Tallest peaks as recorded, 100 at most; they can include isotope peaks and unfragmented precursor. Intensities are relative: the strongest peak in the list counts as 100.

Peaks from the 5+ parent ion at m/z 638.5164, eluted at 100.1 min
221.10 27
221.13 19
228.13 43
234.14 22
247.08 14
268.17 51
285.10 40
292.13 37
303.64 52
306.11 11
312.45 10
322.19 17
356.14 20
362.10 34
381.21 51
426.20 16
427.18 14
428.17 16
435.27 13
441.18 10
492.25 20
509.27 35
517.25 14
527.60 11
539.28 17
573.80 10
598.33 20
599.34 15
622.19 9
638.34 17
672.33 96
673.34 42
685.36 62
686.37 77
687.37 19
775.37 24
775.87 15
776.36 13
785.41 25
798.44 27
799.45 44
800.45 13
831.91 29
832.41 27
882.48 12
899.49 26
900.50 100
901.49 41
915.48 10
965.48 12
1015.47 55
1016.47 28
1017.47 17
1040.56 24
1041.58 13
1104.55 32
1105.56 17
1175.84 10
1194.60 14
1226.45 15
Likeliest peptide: M[Oxidation]HAAYIRPGGVHQDLPLGLMDDIYQFSK, probability 90%
Molecular formula: C143H218N38O41S2
Theoretical neutral mass: 3187.5583 Da
Error: -4.0 ppm
Explained intensity: 43%
Bond coverage: 12 of 27
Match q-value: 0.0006
Protein: NADH dehydrogenase [ubiquinone] iron-sulfur protein 2, mitochondrial (NDUFS2, O75306)
Species: Homo sapiens
Order not shown by the fragments: M1-H2, Y5-D14, P16-G18, L19-M20, S27-K28
Marked peaks:
- y5, 672.33
- y8, 1015.47
- y3, 381.21
- internal PLG, 268.17
- y5+i, 673.34
- b2, 285.10
- y4, 509.27
- internal MDD, 362.10
- b15^2, 831.91
- y8+i, 1016.47
- b2-CH4SO, 221.10
- b15^2+i, 832.41
- y6, 785.41
- b14^2, 775.37
- y2, 234.14
- b3, 356.14
- y4-NH3, 492.25
- y8+2i, 1017.47
- b14^2+i, 775.87
- b4, 427.18
- b14^3, 517.25
- b18^2, 965.48

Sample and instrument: The study covers Caenorhabditis elegans and Homo sapiens. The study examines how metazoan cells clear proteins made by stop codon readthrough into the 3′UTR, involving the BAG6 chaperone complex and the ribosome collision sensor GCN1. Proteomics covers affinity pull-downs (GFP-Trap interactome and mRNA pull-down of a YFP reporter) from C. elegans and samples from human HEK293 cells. Cleavage enzyme: trypsin. Acquired on Q Exactive HF with HCD.